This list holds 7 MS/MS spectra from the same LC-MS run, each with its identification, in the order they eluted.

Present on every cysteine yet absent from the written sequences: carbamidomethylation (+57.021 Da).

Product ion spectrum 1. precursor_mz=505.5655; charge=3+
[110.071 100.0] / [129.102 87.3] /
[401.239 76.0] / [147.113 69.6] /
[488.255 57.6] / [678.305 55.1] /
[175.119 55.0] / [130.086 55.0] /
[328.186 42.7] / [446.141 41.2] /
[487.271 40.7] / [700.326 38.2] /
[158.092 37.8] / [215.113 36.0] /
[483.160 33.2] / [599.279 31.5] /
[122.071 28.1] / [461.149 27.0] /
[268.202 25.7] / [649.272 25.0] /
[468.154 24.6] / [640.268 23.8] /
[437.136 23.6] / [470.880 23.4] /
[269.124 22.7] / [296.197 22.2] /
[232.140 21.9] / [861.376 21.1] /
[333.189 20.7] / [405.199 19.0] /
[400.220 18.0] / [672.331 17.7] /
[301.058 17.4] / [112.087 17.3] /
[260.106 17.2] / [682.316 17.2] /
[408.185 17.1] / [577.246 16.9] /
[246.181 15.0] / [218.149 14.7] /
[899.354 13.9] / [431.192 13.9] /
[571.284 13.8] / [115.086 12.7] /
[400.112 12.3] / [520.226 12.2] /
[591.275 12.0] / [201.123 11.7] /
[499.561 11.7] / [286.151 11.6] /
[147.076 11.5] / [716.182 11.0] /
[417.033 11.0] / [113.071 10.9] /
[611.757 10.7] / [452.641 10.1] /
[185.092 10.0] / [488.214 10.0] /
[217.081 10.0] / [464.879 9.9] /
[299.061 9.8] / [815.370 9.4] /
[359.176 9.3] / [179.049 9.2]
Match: ERPSETHSDNSGAK
P(correct): 99%
PTMs: none
Mass error: -0.7 ppm
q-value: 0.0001
Stretches of unproven order: E1-R2, P3-E5, S11-G12
Peaks accounted for: [(110.07, "imm H"), (112.09, "imm R-NH3"), (129.10, "y1-H2O"), (130.09, "y1-NH3"), (147.11, "y1"), (201.12, "y2-NH3"), (218.15, "y2"), (269.12, "b2-NH3"), (286.15, "b2"), (408.19, "y8²⁺"), (499.56, "parent-H2O³⁺"), (520.23, "b9²⁺"), (571.28, "a5"), (577.25, "b10²⁺"), (591.28, "y6"), (599.28, "b5"), (611.76, "b11-H2O²⁺"), (640.27, "b12-H2O²⁺"), (649.27, "b12²⁺"), (672.33, "a6"), (678.31, "y7"), (682.32, "b6-H2O"), (700.33, "b6"), (815.37, "y8")]

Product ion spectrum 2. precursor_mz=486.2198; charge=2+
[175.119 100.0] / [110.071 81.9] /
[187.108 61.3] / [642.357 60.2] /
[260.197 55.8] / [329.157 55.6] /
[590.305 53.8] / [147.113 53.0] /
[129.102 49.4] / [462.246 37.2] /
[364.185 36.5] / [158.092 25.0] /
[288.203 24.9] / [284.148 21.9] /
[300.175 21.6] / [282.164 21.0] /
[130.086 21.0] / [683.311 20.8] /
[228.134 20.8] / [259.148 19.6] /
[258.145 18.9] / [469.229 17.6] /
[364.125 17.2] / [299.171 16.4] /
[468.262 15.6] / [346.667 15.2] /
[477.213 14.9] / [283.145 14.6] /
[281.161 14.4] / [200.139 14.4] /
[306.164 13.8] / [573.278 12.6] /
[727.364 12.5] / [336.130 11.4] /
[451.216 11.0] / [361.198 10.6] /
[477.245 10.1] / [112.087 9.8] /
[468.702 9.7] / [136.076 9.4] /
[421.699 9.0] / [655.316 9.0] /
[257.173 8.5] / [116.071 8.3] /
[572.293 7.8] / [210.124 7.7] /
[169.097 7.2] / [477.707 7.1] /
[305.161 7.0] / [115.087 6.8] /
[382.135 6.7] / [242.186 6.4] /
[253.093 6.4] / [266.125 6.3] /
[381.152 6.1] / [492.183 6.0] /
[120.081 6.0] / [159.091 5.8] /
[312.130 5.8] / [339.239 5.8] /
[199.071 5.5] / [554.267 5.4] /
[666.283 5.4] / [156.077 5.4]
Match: EDHQTWR
P(correct): 99%
PTMs: none
Mass error: -0.7 ppm
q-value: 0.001
Protein: Solute carrier family 12 member 5 (SLC12A5, A8KC65)
Species: Bos taurus
Stretches of unproven order: none
Peaks accounted for: [(110.07, "imm H"), (112.09, "imm R-NH3"), (158.09, "y1-NH3"), (159.09, "imm W"), (175.12, "y1"), (361.20, "y2"), (364.13, "b3-H2O"), (364.19, "y5²⁺"), (381.15, "internal-DHQ"), (382.14, "b3"), (421.70, "y6²⁺"), (462.25, "y3"), (477.21, "parent-H2O²⁺"), (477.71, "parent-NH3²⁺"), (492.18, "b4-H2O"), (572.29, "y4-H2O"), (573.28, "y4-NH3"), (590.31, "y4"), (727.36, "y5")]

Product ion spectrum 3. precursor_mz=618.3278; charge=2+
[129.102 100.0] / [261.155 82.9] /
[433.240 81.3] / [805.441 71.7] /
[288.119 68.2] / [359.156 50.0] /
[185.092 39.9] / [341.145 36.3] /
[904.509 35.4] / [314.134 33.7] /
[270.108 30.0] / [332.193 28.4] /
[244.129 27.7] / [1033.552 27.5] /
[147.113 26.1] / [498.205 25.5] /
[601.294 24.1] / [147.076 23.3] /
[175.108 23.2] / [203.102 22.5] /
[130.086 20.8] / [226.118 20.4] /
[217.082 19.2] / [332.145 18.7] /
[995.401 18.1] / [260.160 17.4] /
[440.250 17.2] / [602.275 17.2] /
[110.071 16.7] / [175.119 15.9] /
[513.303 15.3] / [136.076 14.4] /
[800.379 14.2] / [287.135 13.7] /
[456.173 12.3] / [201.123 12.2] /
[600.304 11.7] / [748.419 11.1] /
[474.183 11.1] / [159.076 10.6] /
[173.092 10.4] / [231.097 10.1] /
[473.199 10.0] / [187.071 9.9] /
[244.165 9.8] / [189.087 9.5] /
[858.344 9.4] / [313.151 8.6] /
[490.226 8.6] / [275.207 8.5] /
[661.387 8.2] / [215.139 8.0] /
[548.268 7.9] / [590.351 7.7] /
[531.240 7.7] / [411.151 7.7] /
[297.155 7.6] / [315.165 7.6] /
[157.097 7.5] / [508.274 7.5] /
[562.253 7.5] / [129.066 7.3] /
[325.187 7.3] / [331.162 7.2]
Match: TTEVGSASEVKK
P(correct): 99%
PTMs: none
Mass error: +0.4 ppm
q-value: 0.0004
Protein: Protein 4.1 (EPB41L2, A0A3Q1LWK1)
Species: Bos taurus
Stretches of unproven order: S8-V10
Peaks accounted for: [(129.10, "y1-H2O"), (130.09, "y1-NH3"), (147.11, "y1"), (175.11, "a2"), (185.09, "b2-H2O"), (203.10, "b2"), (226.12, "internal-VGS-H2O"), (244.13, "internal-VGS"), (270.11, "internal-ASE-H2O"), (275.21, "y2"), (288.12, "internal-ASE"), (314.13, "b3-H2O"), (315.17, "internal-VGSA"), (332.15, "b3"), (508.27, "y10-H2O²⁺"), (590.35, "y5"), (661.39, "y6"), (748.42, "y7"), (805.44, "y8"), (904.51, "y9"), (1033.55, "y10")]

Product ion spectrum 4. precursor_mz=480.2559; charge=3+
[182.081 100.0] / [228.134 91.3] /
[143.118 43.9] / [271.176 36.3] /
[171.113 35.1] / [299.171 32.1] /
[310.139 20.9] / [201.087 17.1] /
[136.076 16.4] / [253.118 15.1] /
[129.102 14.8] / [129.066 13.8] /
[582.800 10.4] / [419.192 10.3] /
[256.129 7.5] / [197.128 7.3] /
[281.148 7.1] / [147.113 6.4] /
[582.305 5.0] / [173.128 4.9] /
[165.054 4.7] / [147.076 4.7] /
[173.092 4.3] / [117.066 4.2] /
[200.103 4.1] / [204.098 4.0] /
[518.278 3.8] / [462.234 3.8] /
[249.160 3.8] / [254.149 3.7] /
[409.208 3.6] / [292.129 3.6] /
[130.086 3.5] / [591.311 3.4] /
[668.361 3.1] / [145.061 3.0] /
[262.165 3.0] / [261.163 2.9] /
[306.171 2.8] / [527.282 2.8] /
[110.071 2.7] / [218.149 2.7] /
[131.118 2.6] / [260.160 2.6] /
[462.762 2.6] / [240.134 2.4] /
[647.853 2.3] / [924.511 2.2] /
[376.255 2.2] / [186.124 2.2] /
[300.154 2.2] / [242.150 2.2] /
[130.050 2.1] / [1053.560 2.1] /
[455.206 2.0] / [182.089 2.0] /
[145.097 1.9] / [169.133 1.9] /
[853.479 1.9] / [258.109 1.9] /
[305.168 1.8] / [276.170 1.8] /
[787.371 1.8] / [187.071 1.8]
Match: GSLQEAGKYETKK
P(correct): 90%
PTMs: none
Mass error: -0.3 ppm
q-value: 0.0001
Protein: Monocarboxylate transporter 1 (SLC16A1, Q3MHW6)
Species: Bos taurus
Stretches of unproven order: G1-S2, G7-K8, Y9-E10, T11-K12
Peaks accounted for: [(117.07, "a2"), (129.10, "y1-H2O"), (130.09, "y1-NH3"), (136.08, "imm Y"), (145.06, "b2"), (147.11, "y1"), (240.13, "b3-H2O"), (376.26, "y3"), (462.76, "y8²⁺"), (518.28, "y9-H2O²⁺"), (527.28, "y9²⁺"), (582.31, "y10-H2O²⁺"), (582.80, "y10-NH3²⁺"), (591.31, "y10²⁺"), (647.85, "y11²⁺"), (668.36, "y5"), (853.48, "y7"), (924.51, "y8"), (1053.56, "y9")]

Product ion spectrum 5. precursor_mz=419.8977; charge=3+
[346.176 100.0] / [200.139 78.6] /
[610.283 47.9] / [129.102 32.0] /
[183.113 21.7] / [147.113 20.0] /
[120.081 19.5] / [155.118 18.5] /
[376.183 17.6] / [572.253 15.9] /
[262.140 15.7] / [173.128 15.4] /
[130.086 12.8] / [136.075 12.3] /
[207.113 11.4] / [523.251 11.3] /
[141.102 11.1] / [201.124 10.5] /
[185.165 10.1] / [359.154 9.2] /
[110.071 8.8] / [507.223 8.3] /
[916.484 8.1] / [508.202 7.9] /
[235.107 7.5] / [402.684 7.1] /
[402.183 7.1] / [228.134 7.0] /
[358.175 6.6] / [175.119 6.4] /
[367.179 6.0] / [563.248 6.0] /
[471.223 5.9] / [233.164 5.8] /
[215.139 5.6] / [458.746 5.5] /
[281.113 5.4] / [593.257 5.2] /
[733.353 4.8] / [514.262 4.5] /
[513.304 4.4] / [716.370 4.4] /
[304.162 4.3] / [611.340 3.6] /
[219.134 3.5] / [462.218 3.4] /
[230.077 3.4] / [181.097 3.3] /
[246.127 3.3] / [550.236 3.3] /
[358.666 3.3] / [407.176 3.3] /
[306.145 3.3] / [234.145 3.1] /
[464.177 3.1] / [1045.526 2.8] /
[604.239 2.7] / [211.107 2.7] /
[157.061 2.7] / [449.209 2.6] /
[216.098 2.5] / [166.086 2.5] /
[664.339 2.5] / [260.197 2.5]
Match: VLESLDRPNSK
P(correct): 90%
PTMs: none
Mass error: -0.9 ppm
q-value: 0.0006
Protein: BRI3 binding protein (BRI3BP, F6QPX6)
Species: Bos taurus
Stretches of unproven order: V1-L2, S4-L5, D6-N9
Peaks accounted for: [(129.10, "y1-H2O"), (130.09, "y1-NH3"), (147.11, "y1"), (166.09, "y3-NH3²⁺"), (185.17, "a2"), (234.15, "y2"), (458.75, "y8²⁺"), (514.26, "y9-H2O²⁺"), (716.37, "y6"), (916.48, "y8"), (1045.53, "y9")]

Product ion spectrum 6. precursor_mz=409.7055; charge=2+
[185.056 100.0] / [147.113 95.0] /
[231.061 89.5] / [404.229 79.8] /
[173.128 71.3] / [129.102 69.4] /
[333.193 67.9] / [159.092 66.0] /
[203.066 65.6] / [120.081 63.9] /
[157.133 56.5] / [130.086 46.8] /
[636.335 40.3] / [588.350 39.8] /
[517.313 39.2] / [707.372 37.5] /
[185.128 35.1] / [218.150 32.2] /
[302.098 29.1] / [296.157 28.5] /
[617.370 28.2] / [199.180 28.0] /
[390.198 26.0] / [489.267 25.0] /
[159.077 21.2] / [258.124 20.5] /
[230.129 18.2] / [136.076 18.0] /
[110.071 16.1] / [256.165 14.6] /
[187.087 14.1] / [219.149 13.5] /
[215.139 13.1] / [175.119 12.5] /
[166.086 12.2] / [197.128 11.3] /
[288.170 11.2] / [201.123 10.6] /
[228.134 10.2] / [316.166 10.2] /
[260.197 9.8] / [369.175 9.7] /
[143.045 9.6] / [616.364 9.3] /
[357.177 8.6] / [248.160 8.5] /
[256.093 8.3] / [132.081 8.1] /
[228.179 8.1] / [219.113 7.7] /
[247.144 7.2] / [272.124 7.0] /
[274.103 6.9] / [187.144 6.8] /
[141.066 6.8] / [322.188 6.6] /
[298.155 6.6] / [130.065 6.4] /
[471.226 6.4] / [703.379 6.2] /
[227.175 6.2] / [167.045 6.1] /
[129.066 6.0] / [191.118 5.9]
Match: DDAIAWK
P(correct): 99%
PTMs: none
Mass error: -0.7 ppm
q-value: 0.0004
Protein: Pleckstrin homology domain containing B1 (PLEKHB1, A0ABZ3NNR8)
Species: Bos taurus
Stretches of unproven order: none
Peaks accounted for: [(129.10, "y1-H2O"), (130.09, "y1-NH3"), (147.11, "y1"), (159.09, "imm W"), (203.07, "a2"), (231.06, "b2"), (256.17, "internal-AIA"), (274.10, "a3"), (302.10, "b3"), (316.17, "y2-NH3"), (333.19, "y2"), (404.23, "y3"), (517.31, "y4"), (588.35, "y5"), (703.38, "y6")]

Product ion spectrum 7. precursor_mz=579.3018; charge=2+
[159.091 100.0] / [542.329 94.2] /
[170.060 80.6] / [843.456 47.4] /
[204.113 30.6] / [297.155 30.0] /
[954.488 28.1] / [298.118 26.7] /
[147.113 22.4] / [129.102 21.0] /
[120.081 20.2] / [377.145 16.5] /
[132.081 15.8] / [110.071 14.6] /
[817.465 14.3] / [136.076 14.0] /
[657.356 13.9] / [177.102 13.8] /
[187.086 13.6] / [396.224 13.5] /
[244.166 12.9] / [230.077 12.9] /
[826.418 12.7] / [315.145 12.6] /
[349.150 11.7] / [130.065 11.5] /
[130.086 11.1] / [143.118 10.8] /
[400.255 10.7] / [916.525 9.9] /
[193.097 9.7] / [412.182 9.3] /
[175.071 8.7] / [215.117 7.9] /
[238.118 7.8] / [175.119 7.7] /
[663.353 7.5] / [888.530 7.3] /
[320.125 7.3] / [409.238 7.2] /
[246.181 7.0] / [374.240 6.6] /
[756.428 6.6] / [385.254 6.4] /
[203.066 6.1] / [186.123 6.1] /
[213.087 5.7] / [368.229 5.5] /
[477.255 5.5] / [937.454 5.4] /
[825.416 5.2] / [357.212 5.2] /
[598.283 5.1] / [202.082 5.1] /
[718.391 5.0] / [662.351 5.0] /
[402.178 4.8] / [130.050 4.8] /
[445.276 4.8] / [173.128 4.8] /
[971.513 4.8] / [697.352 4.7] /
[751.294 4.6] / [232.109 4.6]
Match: WQSVDPAQVK
P(correct): 99%
PTMs: none
Mass error: +1.2 ppm
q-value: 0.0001
Protein: Neural cell adhesion molecule L1 (L1CAM, A0A3Q1MLS9)
Species: Bos taurus
Stretches of unproven order: none
Peaks accounted for: [(129.10, "y1-H2O"), (130.09, "y1-NH3"), (147.11, "y1"), (159.09, "imm W"), (213.09, "internal-DP"), (246.18, "y2"), (297.16, "internal-PAQ"), (298.12, "b2-NH3"), (315.15, "b2"), (357.21, "y3-NH3"), (374.24, "y3"), (396.22, "internal-PAQV"), (402.18, "b3"), (412.18, "internal-DPAQ"), (445.28, "y4"), (477.26, "y9-H2O²⁺"), (542.33, "y5"), (657.36, "y6"), (756.43, "y7"), (843.46, "y8"), (954.49, "y9-NH3"), (971.51, "y9")]

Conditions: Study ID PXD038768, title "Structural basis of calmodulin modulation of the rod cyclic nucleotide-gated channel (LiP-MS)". The sample material stems from Bos taurus. Limited proteolysis coupled to mass spectrometry (LiP-MS) was used to map structural changes in the rod cyclic nucleotide-gated channel when it binds calmodulin, directly in native bovine rod outer segment membranes. Membrane suspensions were incubated with increasing amounts of calmodulin (0-3 ug) and briefly digested with proteinase K (LiP), or mock-treated with water as trypsin-only controls, in quadruplicates. Rod outer segments in LiP buffer, calmodulin titration, 5 min proteinase K or water, boiled, deoxycholate, TCEP/iodoacetamide, trypsin/Lys-C, C18 cleanup; Easy-nLC 1200 C18 120 min gradient, Orbitrap Exploris 480, 41-window DIA; pooled DDA for library. Experimental condition: material: rod outer segment membranes. Digested with trypsin. Spectra were recorded on Orbitrap Exploris 480 using HCD fragmentation.